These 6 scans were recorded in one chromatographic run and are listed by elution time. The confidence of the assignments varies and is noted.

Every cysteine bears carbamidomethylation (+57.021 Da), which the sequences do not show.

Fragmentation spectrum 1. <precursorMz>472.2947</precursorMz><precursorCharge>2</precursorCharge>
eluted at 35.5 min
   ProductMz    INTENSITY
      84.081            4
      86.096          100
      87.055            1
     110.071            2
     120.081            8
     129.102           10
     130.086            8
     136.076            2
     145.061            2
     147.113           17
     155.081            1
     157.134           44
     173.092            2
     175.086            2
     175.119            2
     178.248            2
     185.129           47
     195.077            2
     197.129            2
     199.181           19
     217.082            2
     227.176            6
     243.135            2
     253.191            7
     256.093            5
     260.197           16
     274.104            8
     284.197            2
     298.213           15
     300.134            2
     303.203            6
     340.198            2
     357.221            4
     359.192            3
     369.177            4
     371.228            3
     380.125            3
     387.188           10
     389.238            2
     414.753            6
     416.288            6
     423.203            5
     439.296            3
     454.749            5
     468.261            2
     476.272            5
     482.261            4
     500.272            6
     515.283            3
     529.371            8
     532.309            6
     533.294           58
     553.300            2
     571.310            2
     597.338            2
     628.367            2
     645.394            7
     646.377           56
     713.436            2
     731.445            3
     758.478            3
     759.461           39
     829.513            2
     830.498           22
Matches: {"LAIIGSQ[Deamidated]LK": "99%"}
Calculated monoisotopic mass: 942.5750 Da; Intensity explained: 80%
Ions assigned:
  147.113 y1
  260.197 y2
  389.238 y3
  476.272 y4
  533.294 y5
  646.377 y6
  759.461 y7
  830.498 y8
  185.129 b2
  298.213 b3
  129.102 y1-H2O
  130.086 y1-NH3
  515.283 y5-H2O
  628.367 y6-H2O
  371.228 y7-H2O²⁺
  157.134 a2
  145.061 internal GS
  199.181 internal II-CO
  217.082 internal SQ[Deamidated]
  227.176 internal II
  243.135 internal Q[Deamidated]L
  256.093 internal GSQ[Deamidated]-H2O
  274.104 internal GSQ[Deamidated]
  284.197 internal IIG
  387.188 internal IGSQ[Deamidated]
  84.081 immonium K-NH3
  86.096 immonium L/I

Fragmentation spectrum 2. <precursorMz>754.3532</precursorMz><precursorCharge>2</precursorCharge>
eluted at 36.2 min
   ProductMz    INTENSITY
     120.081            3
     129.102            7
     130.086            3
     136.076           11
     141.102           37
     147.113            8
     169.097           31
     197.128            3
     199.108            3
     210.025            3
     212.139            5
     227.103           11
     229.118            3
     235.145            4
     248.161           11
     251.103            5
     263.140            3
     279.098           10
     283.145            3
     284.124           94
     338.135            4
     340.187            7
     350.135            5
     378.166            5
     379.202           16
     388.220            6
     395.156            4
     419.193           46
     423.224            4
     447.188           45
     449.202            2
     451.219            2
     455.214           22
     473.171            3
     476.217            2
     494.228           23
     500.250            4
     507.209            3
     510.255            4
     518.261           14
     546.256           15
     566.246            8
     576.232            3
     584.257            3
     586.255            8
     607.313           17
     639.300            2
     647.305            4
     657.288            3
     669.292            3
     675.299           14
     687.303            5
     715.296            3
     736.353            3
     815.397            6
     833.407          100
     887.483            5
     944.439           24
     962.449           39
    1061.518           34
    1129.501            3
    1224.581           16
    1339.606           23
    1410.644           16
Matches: {"PADYVEPEIDMTK": "99%"}
Calculated monoisotopic mass: 1506.6912 Da; Intensity explained: 91%
Ions assigned:
  147.113 y1
  248.161 y2
  379.202 y3
  494.228 y4
  607.313 y5
  736.353 y6
  833.407 y7
  962.449 y8
  1061.518 y9
  1224.581 y10
  1339.606 y11
  1410.644 y12
  169.097 b2
  284.124 b3
  447.188 b4
  546.256 b5
  675.299 b6
  1129.501 b10
  129.102 y1-H2O
  130.086 y1-NH3
  476.217 y4-H2O
  815.397 y7-H2O
  944.439 y8-H2O
  657.288 b6-H2O
  141.102 a2
  419.193 a4
  518.261 a5
  647.305 a6
  199.108 internal EP-CO
  227.103 internal EP
  229.118 internal VE
  235.145 internal YV-CO
  251.103 internal DY-CO
  263.140 internal YV
  279.098 internal DY
  340.187 internal PEI
  350.135 internal ADY
  378.166 internal DYV
  449.202 internal ADYV
  455.214 internal VEPE
  507.209 internal DYVE
  586.255 internal PEIDM
  687.303 internal PEIDMT
  136.076 immonium Y

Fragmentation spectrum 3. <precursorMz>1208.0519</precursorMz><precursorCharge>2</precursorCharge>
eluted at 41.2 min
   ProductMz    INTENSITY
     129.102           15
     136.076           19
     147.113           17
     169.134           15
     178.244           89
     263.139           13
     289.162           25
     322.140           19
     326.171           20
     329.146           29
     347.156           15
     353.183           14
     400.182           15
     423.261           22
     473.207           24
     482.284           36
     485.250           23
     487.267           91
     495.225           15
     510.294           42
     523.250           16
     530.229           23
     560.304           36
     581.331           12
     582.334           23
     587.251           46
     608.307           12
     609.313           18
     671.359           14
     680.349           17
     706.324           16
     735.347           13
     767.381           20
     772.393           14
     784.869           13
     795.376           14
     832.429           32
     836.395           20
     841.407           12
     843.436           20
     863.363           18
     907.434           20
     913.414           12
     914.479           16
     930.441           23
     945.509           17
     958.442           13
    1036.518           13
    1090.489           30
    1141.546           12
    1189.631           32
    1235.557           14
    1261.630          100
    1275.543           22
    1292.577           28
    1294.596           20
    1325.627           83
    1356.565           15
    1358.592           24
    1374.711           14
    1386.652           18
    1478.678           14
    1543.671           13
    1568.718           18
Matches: {"[Acetyl]-LGEMGGFENLPGAAAVDM[Oxidation]DHVAR": "35%"}
Ions assigned:
  482.284 y4
  958.442 y8
  1325.627 y13
  841.407 y16²⁺
  473.207 b4
  530.229 b5
  587.251 b6
  863.363 b8
  1090.489 b10
  680.349 y6-CH4SO
  795.376 y7-CH4SO
  1036.518 y10-CH4SO
  1261.630 y13-CH4SO
  1374.711 y14-CH4SO

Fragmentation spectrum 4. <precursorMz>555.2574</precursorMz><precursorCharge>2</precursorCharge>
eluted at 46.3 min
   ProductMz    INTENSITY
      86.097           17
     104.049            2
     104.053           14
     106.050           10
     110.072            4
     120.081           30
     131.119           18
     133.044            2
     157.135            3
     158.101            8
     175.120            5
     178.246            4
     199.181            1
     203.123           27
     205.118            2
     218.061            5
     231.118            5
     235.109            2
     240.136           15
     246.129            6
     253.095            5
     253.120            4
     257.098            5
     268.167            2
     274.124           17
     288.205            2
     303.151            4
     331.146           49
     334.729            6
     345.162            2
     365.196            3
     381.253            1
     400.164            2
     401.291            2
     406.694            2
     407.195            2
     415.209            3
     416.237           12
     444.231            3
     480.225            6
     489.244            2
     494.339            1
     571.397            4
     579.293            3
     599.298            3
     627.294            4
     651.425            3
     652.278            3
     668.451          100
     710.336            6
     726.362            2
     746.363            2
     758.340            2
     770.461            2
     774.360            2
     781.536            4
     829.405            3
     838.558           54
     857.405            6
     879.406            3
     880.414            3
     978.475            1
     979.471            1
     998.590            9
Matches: {"MVNLHDFFS": "90%"}
Calculated monoisotopic mass: 1108.5012 Da; Intensity explained: 29%; Termini: one end was not made by the enzyme
Ions assigned:
  106.050 y1
  253.120 y2
  652.278 y5
  879.406 y7
  978.475 y8
  231.118 b2
  345.162 b3
  710.336 b6
  857.405 b7
  235.109 y2-H2O
  203.123 a2
  829.405 a7
  365.196 internal NLH
  400.164 internal HDF
  480.225 internal NLHD
  86.097 immonium L/I
  104.053 immonium M
  110.072 immonium H
  120.081 immonium F
  880.414 y7 13C
  979.471 y8 13C

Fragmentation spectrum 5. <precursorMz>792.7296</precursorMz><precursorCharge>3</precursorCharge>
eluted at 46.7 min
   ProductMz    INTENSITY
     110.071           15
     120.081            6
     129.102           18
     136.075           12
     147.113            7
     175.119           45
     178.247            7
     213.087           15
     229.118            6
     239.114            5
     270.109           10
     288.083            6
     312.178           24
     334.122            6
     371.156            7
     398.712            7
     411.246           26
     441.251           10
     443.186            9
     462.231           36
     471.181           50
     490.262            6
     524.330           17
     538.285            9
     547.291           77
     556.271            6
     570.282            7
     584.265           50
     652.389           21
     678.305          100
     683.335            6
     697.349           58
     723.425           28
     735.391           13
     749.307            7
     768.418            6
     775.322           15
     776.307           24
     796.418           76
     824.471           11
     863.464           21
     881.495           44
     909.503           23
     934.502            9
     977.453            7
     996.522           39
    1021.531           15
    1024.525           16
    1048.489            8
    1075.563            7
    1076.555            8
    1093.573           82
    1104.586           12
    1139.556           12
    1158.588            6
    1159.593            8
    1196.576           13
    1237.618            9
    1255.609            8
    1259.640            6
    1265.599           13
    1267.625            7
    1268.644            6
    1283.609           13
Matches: {"[Delta:H(2)C(2)]-CFHILVIDDGSPDGTAQIVHR": "70%"}
Ions assigned:
  175.119 y1
  312.178 y2
  411.246 y3
  524.330 y4
  652.389 y5
  723.425 y6
  824.471 y7
  881.495 y8
  441.251 y8²⁺
  996.522 y9
  1093.573 y10
  547.291 y10²⁺
  1237.618 y12
  334.122 b2
  471.181 b3
  584.265 b4
  697.349 b5
  796.418 b6
  398.712 b6²⁺
  909.503 b7
  1024.525 b8
  1139.556 b9
  570.282 b9²⁺
  1196.576 b10
  1283.609 b11
  1075.563 y10-H2O
  1076.555 y10-NH3
  538.285 y10-H2O²⁺
  1265.599 b11-H2O
  443.186 a3
  556.271 a4
  768.418 a6
  1255.609 a11
  213.087 internal PD
  229.118 internal ID
  270.109 internal PDG
  288.083 internal DDG
  371.156 internal PDGT
  110.071 immonium H
  120.081 immonium F

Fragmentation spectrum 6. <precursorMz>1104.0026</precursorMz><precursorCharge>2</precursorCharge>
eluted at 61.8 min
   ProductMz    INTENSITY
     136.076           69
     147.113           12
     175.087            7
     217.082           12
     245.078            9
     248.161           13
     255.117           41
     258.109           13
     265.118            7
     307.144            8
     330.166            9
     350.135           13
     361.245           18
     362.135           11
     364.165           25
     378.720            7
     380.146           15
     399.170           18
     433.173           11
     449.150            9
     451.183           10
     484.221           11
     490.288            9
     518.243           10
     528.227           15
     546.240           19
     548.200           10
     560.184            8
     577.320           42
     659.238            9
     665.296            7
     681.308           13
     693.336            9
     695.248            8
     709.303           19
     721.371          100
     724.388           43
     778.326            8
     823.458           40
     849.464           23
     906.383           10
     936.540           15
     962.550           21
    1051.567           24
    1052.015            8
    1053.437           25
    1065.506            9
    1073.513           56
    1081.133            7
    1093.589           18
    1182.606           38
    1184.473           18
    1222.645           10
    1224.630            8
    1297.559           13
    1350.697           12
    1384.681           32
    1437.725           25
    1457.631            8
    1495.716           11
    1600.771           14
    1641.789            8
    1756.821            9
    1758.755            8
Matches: {"ADYTDEQWM[Oxidation]DIVFSELTK": "85%"}
Calculated monoisotopic mass: 2205.9776 Da; Intensity explained: 38%
Ions assigned:
  147.113 y1
  248.161 y2
  361.245 y3
  490.288 y4
  577.320 y5
  724.388 y6
  823.458 y7
  936.540 y8
  1051.567 y9
  1384.681 y11
  1641.789 y13
  1756.821 y14
  350.135 b3
  451.183 b4
  695.248 b6
  1495.716 y12-NH3
  433.173 b4-H2O
  548.200 b5-H2O
  330.166 internal SEL
  362.135 internal DYT-H2O
  380.146 internal DYT
  449.150 internal WM[Oxidation]D
  136.076 immonium Y

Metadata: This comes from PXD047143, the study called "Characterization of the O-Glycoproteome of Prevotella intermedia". Derived from Prevotella intermedia ATCC 25611 = DSM 20706. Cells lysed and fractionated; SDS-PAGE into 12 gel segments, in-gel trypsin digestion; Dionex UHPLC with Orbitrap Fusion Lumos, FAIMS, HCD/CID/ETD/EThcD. Sample conditions: strain: ATCC 25611. Protease used: trypsin. Tandem mass spectra were obtained on Orbitrap Fusion Lumos.